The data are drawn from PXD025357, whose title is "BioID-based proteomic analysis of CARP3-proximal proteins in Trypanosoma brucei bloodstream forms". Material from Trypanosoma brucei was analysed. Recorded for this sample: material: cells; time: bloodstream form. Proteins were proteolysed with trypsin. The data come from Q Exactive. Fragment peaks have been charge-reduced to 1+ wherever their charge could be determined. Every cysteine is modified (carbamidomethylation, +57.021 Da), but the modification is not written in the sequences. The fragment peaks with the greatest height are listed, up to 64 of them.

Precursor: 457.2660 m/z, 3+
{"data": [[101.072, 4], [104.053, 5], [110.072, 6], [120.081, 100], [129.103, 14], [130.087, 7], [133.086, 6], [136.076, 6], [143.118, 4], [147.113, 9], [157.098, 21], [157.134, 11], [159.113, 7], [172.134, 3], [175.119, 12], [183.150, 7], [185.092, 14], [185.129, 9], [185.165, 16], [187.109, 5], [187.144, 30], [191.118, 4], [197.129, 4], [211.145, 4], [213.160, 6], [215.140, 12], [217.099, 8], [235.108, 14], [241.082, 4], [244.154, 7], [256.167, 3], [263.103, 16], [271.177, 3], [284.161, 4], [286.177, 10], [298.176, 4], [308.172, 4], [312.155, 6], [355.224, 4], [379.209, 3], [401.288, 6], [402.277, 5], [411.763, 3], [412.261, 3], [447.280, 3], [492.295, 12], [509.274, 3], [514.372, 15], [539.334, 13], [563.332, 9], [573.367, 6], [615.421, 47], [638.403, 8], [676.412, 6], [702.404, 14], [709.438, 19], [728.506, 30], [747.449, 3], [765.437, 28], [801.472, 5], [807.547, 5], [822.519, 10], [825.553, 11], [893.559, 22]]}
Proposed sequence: FDTIALAVHALAK (0.99)
PTMs: none
Formula: C64H104N16O17
Precursor mass error: -0.3 ppm
Bond coverage: 8 of 12
Protein: C3H1-type domain-containing protein (Tb03.1J15.560, Q57XW7)
Position in protein: 330-342
Taxon: Trypanosoma brucei
Interpreted peaks:
mz,ion
110.072,immonium H
120.081,immonium F
129.103,y1-H2O
130.087,y1-NH3
147.113,y1
235.108,a2
256.167,int ALA
263.103,b2
286.177,int TIA
308.172,int AVH
355.224,y7++
379.209,int AVHA
402.277,y4
411.763,y8++
412.261,y8++ M+1
447.280,y9++
539.334,y5
638.403,y6
709.438,y7
822.519,y8
893.559,y9